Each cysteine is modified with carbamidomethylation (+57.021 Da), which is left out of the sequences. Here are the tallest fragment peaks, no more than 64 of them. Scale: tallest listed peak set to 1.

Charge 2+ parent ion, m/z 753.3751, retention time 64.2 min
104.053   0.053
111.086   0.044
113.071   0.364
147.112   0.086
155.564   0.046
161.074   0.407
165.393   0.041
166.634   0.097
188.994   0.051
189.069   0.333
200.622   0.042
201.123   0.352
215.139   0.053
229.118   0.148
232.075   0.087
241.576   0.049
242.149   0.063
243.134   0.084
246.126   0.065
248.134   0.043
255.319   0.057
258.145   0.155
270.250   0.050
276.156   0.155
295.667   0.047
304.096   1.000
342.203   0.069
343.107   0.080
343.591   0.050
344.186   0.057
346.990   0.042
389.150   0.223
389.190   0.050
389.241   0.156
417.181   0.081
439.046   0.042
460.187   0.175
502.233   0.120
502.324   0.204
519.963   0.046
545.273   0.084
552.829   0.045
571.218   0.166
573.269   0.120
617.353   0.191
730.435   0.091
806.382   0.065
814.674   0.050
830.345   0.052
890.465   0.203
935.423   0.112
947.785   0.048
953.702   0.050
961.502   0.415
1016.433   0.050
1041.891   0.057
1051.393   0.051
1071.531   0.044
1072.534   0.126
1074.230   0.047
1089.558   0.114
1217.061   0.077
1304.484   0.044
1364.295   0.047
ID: GMDLQACIDLIEK (99%)
Elemental formula: C63H108N16O22S2; Calculated monoisotopic mass: 1504.7266 Da; Precursor error: +6.0 ppm
Ions assigned:
y1	147.112
y2	276.156
y3	389.241
y4	502.324
y5	617.353
y6	730.435
y7	890.465
y8	961.502
y9	1089.558
b2	189.069
b3	304.096
b4	417.181
y2-H2O	258.145
y9-NH3	1072.534
a2	161.074
int DL-CO	201.123
int IE-CO	215.139
int DL	229.118
int AC	232.075
int LQ	242.149
int IE	243.134
int IDL	342.203
int CID	389.150
int ACID	460.187
int CIDL	502.233
imm M	104.053

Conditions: Biological source: Homo sapiens. Conditions of this sample: clinical group: histologically normal; time: adult; material: heart; extract: basic reversed-phase peptide fractionation; method: basic reversed-phase fractionation, LTQ Orbitrap Velos; fraction: 06. Ion dissociation was performed by HCD.